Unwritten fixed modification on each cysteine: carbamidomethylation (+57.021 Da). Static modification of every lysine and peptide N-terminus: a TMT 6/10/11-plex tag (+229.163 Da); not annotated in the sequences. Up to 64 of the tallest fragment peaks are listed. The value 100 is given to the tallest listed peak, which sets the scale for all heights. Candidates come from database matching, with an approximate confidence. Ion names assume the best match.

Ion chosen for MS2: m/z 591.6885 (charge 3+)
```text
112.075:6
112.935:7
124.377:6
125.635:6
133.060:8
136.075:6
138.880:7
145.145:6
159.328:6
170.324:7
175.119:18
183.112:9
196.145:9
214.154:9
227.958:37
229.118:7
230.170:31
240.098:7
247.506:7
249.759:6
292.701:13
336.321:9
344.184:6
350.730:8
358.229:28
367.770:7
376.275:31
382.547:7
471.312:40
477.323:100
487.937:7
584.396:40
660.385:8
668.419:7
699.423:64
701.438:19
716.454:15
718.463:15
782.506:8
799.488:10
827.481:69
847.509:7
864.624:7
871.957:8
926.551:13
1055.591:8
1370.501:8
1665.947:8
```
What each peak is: y1 = 376.275; y2 = 477.323; y4 = 718.463; y5 = 847.509; b1 = 358.229; b2 = 471.312; b3 = 584.396; b4 = 699.423; b5 = 827.481; b6 = 926.551; b7 = 1055.591; y4-NH3 = 701.438; y4-H2O++ = 350.730; a5 = 799.488; LD internal = 229.118; intact tag = 230.170
Ranking: {"QLLDQVEQITK": 0.99}
Molecular formula: C73[13C]8H139N17[15N]2O24
Mass error: -0.7 ppm
Explained intensity: 63%
Backbone bonds with an ion: 9 of 10
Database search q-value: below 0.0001
Measured neutral mass: 1772.044 Da

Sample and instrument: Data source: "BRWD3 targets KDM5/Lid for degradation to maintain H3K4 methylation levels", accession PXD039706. The sample analysed here came from Drosophila melanogaster. Experimental condition: material: embryos; time: 18-24 h after egg laying; extract: anti-HA immunoprecipitation; mixed conditions: BRWD3-HA IP and Oregon-R control IP, 3 replicates each. The digest was prepared with trypsin. The instrument was Orbitrap Fusion, and the fragmentation method was HCD.